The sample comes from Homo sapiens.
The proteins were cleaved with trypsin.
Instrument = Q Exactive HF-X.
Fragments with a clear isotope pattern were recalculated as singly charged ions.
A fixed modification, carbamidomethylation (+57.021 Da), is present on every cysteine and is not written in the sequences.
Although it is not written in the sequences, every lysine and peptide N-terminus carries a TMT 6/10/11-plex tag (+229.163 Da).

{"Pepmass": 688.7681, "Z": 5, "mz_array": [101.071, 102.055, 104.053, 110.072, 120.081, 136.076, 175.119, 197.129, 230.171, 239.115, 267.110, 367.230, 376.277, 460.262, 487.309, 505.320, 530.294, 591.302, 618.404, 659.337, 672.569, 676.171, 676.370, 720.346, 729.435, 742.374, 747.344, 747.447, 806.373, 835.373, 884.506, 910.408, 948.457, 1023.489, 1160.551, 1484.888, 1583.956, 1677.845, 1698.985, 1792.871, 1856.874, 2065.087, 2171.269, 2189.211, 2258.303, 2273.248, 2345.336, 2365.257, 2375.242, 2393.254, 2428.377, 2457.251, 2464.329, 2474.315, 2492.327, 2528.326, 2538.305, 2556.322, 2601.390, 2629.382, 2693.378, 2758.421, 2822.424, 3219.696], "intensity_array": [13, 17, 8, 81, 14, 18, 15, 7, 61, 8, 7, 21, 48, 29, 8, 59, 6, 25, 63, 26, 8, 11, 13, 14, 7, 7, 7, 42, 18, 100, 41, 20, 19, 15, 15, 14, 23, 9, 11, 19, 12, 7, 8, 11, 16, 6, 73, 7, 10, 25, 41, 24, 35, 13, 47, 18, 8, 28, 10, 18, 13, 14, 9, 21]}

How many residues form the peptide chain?
Residue count: 22.

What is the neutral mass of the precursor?
Neutral mass = 5 × (m/z − 1.00728) = 3438.804 Da.

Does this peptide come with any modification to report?
Yes, it is modified: oxidation on M7.

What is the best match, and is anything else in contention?
TEMEDLM[Oxidation]SSKDDVGKSVHELEK
Chance of being right: 99%
Runners-up: none

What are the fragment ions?
y1	376.277
y2	505.320
y3	618.404
y4	747.447
y5	884.506
y9	1484.888
y10	1583.956
y11	1698.985
y13	2171.269
y14	2258.303
y15	2345.336
b2	460.262
b3	591.302
b4	720.346
b5	835.373
b6	948.457
b12	1856.874
b16	2457.251
b17	2556.322
b18	2693.378
b19	2822.424
y2-H2O	487.309
y4-H2O	729.435
y16-CH4SO	2428.377
b11-CH4SO	1677.845
b12-CH4SO	1792.871
b16-CH4SO	2393.254
b17-CH4SO	2492.327
b17-H2O	2538.305
b18-CH4SO	2629.382
b19-CH4SO	2758.421
a17	2528.326
internal HE-CO	239.115
internal HE	267.110
E immonium	102.055
M immonium	104.053
H immonium	110.072
tag ion	230.171

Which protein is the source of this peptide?
Myosin-9 (MYH9, P35579), residues 1504 to 1525.

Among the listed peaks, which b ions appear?
b2, b3, b4, b5, b6, b12, b16, b17, b18 and b19.